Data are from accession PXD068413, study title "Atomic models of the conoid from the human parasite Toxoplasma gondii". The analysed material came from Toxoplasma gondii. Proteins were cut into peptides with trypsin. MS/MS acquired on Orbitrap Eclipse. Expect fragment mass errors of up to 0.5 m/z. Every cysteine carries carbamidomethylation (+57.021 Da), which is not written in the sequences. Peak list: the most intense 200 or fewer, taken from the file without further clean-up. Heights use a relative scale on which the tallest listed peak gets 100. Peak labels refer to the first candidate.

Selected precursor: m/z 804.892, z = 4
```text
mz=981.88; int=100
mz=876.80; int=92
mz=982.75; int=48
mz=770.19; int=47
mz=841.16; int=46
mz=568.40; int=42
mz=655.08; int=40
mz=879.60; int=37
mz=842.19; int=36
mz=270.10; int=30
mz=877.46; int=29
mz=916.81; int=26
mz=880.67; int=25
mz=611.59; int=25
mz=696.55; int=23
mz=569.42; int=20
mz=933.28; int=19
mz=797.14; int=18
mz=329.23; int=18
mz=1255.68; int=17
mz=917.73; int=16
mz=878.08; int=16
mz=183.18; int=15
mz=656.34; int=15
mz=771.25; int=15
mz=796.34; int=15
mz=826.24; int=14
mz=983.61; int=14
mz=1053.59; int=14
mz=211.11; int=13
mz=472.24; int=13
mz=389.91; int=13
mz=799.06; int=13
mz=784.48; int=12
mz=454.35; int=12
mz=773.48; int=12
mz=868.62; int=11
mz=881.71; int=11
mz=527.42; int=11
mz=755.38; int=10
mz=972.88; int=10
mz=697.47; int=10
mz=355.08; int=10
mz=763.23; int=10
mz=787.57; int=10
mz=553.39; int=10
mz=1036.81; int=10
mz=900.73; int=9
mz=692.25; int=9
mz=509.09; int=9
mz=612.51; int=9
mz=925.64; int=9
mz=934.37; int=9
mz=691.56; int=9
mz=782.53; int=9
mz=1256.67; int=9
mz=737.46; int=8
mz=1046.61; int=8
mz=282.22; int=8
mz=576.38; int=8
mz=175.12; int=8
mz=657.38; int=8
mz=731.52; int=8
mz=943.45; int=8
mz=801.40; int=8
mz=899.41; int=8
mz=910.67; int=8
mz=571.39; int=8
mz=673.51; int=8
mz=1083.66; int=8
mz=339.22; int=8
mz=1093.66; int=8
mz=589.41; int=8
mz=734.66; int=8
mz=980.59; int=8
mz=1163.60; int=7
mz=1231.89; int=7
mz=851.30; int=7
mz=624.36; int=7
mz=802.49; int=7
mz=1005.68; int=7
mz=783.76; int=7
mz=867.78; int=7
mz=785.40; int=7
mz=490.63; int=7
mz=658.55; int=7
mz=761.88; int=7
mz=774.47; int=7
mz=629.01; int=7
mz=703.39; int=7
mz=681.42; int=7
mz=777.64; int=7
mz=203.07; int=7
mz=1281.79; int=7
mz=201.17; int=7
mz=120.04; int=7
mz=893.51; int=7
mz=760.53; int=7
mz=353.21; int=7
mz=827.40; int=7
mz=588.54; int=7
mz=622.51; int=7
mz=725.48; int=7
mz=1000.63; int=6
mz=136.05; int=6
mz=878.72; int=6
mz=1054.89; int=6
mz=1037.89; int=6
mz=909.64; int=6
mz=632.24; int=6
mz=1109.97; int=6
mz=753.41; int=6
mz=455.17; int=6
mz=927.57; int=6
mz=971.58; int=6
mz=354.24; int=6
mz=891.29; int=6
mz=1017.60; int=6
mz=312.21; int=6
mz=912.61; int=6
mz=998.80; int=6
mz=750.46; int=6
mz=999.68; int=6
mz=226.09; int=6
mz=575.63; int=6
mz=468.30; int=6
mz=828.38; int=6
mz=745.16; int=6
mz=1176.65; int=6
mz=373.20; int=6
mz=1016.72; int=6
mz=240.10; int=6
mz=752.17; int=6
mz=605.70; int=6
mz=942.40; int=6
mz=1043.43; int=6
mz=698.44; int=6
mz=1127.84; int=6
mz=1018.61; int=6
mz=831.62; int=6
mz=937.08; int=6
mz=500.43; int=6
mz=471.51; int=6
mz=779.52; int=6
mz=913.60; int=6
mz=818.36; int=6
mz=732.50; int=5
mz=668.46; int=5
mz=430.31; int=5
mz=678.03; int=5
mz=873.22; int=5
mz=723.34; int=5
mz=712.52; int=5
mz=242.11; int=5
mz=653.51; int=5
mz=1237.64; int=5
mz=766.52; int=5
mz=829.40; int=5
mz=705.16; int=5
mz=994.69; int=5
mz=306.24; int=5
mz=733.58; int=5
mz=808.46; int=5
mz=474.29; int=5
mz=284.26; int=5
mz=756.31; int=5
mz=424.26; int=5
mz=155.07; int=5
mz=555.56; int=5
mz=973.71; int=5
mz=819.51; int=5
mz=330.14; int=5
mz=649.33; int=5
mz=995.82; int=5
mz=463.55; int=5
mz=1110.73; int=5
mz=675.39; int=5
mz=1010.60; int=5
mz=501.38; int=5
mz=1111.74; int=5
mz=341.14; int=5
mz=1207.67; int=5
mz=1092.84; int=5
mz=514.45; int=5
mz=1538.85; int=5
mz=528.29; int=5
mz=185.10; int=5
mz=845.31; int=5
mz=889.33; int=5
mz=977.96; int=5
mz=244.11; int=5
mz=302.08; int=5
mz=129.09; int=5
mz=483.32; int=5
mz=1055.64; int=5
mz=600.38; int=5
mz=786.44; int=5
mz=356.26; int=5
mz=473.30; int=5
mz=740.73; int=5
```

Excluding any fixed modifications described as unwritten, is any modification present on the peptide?
The answer is no.

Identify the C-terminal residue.
The residue is arginine (R).

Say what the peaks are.
y3 329.23; y6 568.40; y7 681.42; y8 782.53; y9 879.60; y10 1016.72; y10++ 509.09; y11 1176.65; y13++ 696.55; y14 1538.85; y14++ 770.19; y16++ 841.16; y17++ 876.80; y18++ 933.28; y19++ 981.88; y19+++ 655.08; b2 203.07; b5 472.24; b7 656.34; b8 755.38; b10 927.57; b13 1255.68; y5-NH3 454.35; b2-H2O 185.10; b3-H2O 282.22; b4-H2O 339.22; b8-H2O 737.46; b9-H2O 808.46; b13-H2O 1237.64; y1 or a2 175.12; b5 13C 473.30; y6 13C 569.42; b7 13C 657.38; b8 13C 756.31; y9 13C 880.67; b13 13C 1256.67

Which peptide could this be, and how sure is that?
DSPGDPSVATAEQPLAAAFSQCHPTLPAAPGR 0.99

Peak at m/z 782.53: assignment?
Ion: y8. m/z: 782.53. Corresponds to the last 8 residues (TLPAAPGR), charge 1+.

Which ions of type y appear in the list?
y3, y6, y7, y8, y9, y10, y11, y13, y14, y16, y17, y18 and y19.